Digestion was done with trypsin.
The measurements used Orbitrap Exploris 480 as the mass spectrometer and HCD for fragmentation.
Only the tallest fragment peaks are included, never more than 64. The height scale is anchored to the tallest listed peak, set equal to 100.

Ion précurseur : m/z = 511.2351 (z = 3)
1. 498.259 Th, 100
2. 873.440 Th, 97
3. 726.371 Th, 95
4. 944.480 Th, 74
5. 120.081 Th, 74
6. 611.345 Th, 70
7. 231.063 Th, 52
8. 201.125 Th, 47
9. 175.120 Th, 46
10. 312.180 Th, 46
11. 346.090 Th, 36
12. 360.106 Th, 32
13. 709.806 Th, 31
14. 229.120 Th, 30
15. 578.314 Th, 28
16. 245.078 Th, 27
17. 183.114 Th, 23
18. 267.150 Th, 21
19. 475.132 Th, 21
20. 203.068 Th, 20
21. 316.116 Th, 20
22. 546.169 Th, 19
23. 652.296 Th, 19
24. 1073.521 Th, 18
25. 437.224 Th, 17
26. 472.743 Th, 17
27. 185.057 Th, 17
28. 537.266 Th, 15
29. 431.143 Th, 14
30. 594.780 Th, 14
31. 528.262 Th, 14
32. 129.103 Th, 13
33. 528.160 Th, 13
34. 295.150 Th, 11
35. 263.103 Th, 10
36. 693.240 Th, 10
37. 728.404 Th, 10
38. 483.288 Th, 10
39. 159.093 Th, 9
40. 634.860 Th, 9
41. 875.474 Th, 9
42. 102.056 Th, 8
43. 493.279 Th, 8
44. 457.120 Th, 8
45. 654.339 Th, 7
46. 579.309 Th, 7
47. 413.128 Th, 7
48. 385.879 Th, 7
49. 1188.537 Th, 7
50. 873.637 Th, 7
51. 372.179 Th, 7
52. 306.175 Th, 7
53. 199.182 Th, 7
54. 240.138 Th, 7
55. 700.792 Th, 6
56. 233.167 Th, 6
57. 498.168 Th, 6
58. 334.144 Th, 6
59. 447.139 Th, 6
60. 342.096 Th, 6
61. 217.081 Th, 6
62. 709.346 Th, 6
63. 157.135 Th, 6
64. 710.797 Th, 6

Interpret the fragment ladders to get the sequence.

The uncharged mass of the precursor at m/z 511.2351 (3+) is 1530.683 Da.

y ladder (C-terminus first), start = water + proton (19.018):
y1 175.120: +156.102 = R
y2 312.180: +137.060 = H
y3 498.259: +186.079 = W
y4 611.345: +113.086 = L/I
y5 726.371: +115.026 = D
y6 873.440: +147.069 = F
y7 944.480: +71.040 = A
y8 1073.521: +129.041 = E
From the last y ion up to MH+: 458.17 = a gap, not read here

Sequence with mass gaps: [458.17 Da]EAFDLWHR. Any L could be I.

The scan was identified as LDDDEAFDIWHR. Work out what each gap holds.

458.17 = LDDD (calculated 458.165)
Calculated mass 1530.674 Da; observed 1530.683 Da.

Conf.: secure
Matched peaks: 498.259 [y3]; 873.440 [y6]; 726.371 [y5]; 944.480 [y7]; 120.081 [F immonium]; 611.345 [y4]; 231.063 [internal DD]; 201.125 [a2]; 175.120 [y1]; 312.180 [y2]; 346.090 [internal DDD]; 360.106 [internal DDE]; 709.806 [y11++]; 229.120 [b2]; 245.078 [internal DE]; 475.132 [internal DDDE]; 203.068 [internal DD-CO]; 316.116 [internal DEA]; 652.296 [y10++]; 1073.521 [y8]; 437.224 [y6++]; 472.743 [y7++]; 537.266 [y8++]; 431.143 [internal DDEA]; 594.780 [y9++]; 528.262 [y8-H2O++]; 295.150 [y2-NH3]; 263.103 [internal FD]; 159.093 [W immonium]; 102.056 [E immonium]; 306.175 [y4++]; 334.144 [internal AFD]; 342.096 [internal DDE-H2O]; 217.081 [internal DE-CO]; 709.346 [y5-NH3]